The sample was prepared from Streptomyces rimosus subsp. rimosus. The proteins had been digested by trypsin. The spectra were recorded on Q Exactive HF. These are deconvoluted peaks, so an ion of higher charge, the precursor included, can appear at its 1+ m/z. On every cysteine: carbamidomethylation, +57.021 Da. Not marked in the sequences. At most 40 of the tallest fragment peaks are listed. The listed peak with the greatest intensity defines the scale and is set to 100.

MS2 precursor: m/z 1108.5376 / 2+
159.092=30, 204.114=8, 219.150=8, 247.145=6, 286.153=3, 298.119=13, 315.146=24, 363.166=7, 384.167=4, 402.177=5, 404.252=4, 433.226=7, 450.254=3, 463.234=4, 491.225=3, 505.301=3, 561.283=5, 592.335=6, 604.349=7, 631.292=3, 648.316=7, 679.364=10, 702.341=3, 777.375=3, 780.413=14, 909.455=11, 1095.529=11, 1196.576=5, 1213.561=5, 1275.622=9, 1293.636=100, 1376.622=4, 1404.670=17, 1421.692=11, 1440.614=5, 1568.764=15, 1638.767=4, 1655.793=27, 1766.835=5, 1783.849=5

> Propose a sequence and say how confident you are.
FVWQSFQPTWETSSTSGLK [firm]

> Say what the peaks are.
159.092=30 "W immonium", 204.114=8 "?", 219.150=8 "a2", 247.145=6 "b2", 286.153=3 "VW internal", 298.119=13 "?", 315.146=24 "WQ internal", 363.166=7 "QSF internal", 384.167=4 "WQS-H2O internal", 402.177=5 "WQS internal", 404.252=4 "y4", 433.226=7 "b3", 450.254=3 "?", 463.234=4 "?", 491.225=3 "QSFQ internal", 505.301=3 "y5", 561.283=5 "b4", 592.335=6 "y6", 604.349=7 "?", 631.292=3 "b5-NH3", 648.316=7 "b5", 679.364=10 "y7", 702.341=3 "y13-H2O 2+", 777.375=3 "b6-H2O", 780.413=14 "y8", 909.455=11 "y9", 1095.529=11 "y10", 1196.576=5 "y11", 1213.561=5 "?", 1275.622=9 "y12-H2O", 1293.636=100 "y12", 1376.622=4 "?", 1404.670=17 "y13-NH3", 1421.692=11 "y13", 1440.614=5 "?", 1568.764=15 "y14", 1638.767=4 "y15-NH3", 1655.793=27 "y15", 1766.835=5 "y16-NH3", 1783.849=5 "y16"

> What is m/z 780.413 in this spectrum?
Identity of m/z 780.413: y8 - the last 8 residues (TSSTSGLK), charge 1+.

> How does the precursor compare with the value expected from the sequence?
By calculation the m/z is 1108.5366, which means an error of +0.9 ppm.

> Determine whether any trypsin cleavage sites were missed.
The peptide contains none.

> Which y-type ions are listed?
y4, y5, y6, y7, y8, y9, y10, y11, y12, y13, y14, y15 and y16.